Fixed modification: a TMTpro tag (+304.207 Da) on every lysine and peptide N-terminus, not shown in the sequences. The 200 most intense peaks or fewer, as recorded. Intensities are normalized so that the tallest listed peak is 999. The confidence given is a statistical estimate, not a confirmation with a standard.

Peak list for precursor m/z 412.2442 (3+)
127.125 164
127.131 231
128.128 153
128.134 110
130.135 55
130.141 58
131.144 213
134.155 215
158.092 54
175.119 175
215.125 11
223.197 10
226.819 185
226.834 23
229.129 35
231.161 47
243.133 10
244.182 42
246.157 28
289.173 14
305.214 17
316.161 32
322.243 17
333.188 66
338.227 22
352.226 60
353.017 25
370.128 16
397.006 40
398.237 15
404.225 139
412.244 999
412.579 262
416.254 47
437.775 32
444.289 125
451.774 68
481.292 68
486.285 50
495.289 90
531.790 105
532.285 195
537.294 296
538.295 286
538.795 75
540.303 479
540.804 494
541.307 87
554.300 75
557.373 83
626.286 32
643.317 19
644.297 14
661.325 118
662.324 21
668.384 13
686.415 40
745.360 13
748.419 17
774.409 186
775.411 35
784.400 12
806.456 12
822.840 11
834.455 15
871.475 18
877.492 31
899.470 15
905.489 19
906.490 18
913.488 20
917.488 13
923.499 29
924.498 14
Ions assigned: reporter ion (127.125), reporter ion (127.131), reporter ion (128.128), reporter ion (128.134), reporter ion (130.135), reporter ion (130.141), reporter ion (131.144), reporter ion (134.155), y1-NH3 (158.092), y1 (175.119), y2-NH3 (229.129), b1²⁺ (231.161), y2 (246.157), whole tag (305.214), y3-NH3 (316.161), y3 (333.188), b3²⁺ (352.226), y4 (404.225), precursor³⁺ (412.244), precursor³⁺ iso1 (412.579), b4²⁺ (416.254), b5²⁺ (451.774), b6-H2O²⁺ (486.285), b6²⁺ (495.289), y5 (532.285), b2-NH3 (557.373), y6-H2O (643.317), y6-NH3 (644.297), y6 (661.325), y6 iso1 (662.324), b3-NH3 (686.415), y7 (774.409), y7 iso1 (775.411)
Plausible peptides:
#1 RIEQASAR, probability 99%
PTMs: only the fixed ones
Calculated mass: 1233.7114 Da
Intensity explained: 59%
Stretches of unproven order: none

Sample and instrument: Cleaved with trypsin. Data were collected on Orbitrap Fusion Lumos.